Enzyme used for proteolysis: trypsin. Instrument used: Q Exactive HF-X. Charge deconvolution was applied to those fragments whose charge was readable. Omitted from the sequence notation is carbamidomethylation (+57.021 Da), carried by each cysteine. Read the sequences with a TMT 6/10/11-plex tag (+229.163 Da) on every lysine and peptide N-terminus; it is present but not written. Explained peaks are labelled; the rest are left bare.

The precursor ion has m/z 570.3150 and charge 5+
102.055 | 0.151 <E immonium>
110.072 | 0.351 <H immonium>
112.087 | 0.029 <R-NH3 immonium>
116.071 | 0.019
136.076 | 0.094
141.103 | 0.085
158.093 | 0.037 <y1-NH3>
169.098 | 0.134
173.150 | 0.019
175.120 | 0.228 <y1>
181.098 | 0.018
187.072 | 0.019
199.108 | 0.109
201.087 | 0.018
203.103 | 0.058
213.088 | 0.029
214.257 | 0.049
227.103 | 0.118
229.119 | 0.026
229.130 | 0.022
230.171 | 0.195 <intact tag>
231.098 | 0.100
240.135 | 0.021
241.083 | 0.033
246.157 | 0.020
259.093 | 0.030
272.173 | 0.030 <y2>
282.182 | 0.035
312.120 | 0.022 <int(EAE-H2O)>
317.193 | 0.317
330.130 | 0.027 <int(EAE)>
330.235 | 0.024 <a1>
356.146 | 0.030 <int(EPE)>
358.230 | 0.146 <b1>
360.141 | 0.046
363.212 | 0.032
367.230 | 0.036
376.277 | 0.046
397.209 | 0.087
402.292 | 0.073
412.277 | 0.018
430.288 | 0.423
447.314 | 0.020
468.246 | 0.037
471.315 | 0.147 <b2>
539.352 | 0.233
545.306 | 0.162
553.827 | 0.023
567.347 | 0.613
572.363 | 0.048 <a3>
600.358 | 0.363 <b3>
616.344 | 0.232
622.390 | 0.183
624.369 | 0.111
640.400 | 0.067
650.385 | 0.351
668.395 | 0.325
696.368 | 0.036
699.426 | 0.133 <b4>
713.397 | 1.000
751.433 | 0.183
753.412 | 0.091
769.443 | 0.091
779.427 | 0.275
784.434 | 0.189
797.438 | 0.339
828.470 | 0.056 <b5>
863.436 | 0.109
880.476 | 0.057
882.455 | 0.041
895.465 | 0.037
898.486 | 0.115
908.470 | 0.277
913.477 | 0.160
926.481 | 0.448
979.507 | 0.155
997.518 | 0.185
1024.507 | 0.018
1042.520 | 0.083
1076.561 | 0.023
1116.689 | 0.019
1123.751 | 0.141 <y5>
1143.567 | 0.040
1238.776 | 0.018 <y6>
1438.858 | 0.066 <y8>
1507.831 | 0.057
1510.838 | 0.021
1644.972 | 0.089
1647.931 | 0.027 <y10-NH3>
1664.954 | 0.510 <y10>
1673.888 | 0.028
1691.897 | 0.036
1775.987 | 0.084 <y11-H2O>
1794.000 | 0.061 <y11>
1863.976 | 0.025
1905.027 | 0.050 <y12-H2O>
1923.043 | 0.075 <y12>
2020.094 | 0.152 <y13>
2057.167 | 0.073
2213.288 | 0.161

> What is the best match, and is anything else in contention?
QLEVEPEEPEAEN(deam)KHKPR - almost certain

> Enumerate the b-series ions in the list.
b1, b2, b3, b4 and b5.